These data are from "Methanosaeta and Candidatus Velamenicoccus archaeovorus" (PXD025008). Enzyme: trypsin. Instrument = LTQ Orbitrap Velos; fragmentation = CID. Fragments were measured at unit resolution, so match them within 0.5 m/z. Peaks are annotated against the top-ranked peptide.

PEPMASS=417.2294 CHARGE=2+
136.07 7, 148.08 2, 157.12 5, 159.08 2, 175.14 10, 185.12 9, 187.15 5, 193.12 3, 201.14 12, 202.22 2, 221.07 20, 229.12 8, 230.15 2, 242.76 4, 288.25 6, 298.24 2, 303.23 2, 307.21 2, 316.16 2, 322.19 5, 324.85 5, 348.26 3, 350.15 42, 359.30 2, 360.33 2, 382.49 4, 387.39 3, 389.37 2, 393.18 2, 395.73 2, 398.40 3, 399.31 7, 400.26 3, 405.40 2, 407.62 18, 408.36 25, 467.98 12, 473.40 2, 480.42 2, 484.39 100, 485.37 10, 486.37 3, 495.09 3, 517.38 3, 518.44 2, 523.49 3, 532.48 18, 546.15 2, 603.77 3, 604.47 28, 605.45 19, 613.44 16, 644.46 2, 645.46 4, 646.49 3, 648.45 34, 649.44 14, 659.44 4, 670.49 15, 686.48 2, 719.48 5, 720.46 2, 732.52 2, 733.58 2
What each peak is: y1 +R at 175.14, y2 +L at 288.25, y3 +V at 387.39, y4 +P at 484.39, y4++ at 242.76, y5 +E at 613.44, y6 +G at 670.49, b2 +YG at 221.07, b3 +E at 350.15, b6 +PVL at 659.44, y1-H2O at 157.12, a2 at 193.12, a3 at 322.19, p-H2O++ at 408.36, y4 isotope at 485.37
Peptide call: YGEPVLR
P(correct): 0.99
Close rivals: none found
Mods: none
Chemical formula: C38H60N10O11
Monoisotopic mass: 832.4443 Da
Precursor error: -0.1 ppm
Intensity explained: 49%
Backbone bonds with an ion: 6 of 6
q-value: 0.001
Measured neutral mass: 832.444 Da
Order not shown by the fragments: none